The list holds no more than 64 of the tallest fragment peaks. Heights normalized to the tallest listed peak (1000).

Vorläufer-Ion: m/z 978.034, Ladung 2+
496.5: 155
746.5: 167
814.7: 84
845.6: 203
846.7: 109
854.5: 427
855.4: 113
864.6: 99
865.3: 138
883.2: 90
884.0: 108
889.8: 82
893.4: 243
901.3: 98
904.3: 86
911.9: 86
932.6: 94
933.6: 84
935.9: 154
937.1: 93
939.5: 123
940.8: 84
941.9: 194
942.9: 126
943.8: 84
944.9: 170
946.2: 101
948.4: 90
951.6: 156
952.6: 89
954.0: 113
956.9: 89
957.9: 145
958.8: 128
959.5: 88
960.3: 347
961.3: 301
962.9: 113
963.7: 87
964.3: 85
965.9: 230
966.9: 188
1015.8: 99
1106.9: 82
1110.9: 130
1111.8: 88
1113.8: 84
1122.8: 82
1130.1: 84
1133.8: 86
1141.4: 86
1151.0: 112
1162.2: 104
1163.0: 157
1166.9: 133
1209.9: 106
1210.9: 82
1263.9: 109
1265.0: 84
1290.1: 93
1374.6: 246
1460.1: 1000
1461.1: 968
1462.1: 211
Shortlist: {"LGPEVPVTFAVVGDLGQTR": 0.90}
Modifications: none
Chemical formula: C88H143N23O27
Monoisotopic mass: 1954.0524 Da
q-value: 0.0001
Measured neutral mass: 1954.053 Da
Identified fragments:
496.5 b5
746.5 y7
845.6 y8
846.7 y8 isotope
893.4 y17 2+
944.9 y9
1015.8 y10
1110.9 b11
1111.8 b11 isotope
1163.0 y11
1209.9 b12
1210.9 b12 isotope
1263.9 y12
1265.0 y12 isotope
1460.1 y14
1461.1 y14 isotope

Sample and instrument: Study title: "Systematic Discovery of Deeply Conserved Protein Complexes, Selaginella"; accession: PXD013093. Source species: Selaginella moellendorffii. Conditions of this sample: run type: fraction series; material: green tissue; extract: native protein extract, size exclusion chromatography; fraction: SEC fraction 20. Proteolysis: trypsin. Mass spectrometer: Orbitrap Fusion Lumos. Fragments were measured at unit resolution, so match them within 0.5 m/z.